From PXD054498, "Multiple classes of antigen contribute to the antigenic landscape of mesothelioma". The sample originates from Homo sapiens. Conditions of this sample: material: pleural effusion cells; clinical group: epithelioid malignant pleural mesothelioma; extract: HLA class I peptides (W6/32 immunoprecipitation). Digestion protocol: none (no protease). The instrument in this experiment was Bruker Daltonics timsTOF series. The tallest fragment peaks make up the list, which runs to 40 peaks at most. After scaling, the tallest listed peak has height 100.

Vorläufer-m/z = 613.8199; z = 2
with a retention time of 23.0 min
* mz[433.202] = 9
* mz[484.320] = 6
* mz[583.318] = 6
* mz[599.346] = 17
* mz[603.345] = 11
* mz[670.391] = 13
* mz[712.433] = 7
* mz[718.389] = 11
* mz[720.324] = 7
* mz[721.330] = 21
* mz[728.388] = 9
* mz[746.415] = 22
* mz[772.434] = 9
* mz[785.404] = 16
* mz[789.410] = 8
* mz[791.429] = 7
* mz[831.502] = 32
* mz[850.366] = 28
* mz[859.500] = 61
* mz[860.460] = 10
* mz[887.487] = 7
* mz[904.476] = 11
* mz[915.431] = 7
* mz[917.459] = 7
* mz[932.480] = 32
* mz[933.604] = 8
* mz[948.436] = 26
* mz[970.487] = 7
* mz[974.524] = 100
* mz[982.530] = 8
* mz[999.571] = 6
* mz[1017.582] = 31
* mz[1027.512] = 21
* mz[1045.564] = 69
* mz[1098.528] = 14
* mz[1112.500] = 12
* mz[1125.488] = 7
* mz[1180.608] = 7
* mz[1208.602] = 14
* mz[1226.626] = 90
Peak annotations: y8 at 970.49; y9 at 1098.53; b4 at 484.32; b5 at 599.35; b6 at 746.42; b7 at 859.50; b8 at 974.52; b9 at 1045.56; a7 at 831.50; precursor at 1226.63
Candidates: {"KQKVDFIDAY": "99%"}
Modified residues: none | Mass error: -7.4 ppm | Matched intensity: 53% | Bonds covered: 8 of 9 | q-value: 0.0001 | From protein: Tetratricopeptide repeat protein 13 (TTC13, Q8NBP0) | Protein's organism: Homo sapiens | Observed mass: 1225.625 Da | Stretches of unproven order: K3-V4